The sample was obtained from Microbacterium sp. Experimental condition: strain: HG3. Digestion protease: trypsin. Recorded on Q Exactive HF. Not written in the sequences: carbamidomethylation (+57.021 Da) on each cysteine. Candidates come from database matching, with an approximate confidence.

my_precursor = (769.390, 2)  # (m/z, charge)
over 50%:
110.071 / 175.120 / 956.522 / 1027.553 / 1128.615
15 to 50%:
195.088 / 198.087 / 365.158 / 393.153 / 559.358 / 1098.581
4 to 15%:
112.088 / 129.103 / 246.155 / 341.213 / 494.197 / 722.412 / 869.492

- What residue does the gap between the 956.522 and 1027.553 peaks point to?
  Between the peaks lies a gap of 71.031, matching alanine (A), for which the residue mass is 71.037.

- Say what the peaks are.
  175.120 = y1 +R | 246.155 = y2 +A | 559.358 = y5 +TLV | 722.412 = y6 +Y | 869.492 = y7 +F | 956.522 = y8 +S | 1027.553 = y9 +A | 1128.615 = y10 +T | 198.087 = b2-H2O | 393.153 = b4-NH3 | 494.197 = b5-NH3 | 195.088 = int. GH | 110.071 = imm H | 112.088 = imm R-NH3

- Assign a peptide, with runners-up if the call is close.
  QSGHTASFYTLVAR
ID confidence: very high

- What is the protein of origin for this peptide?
  DNA 3'-5' helicase (PWF71_12665, A0AAJ5SKJ6, Microbacterium maritypicum), residues 501 to 514 (other genes whose proteins hold it: 2).

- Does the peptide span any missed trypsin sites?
  No.

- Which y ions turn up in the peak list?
  y1, y2, y5, y6, y7, y8, y9 and y10.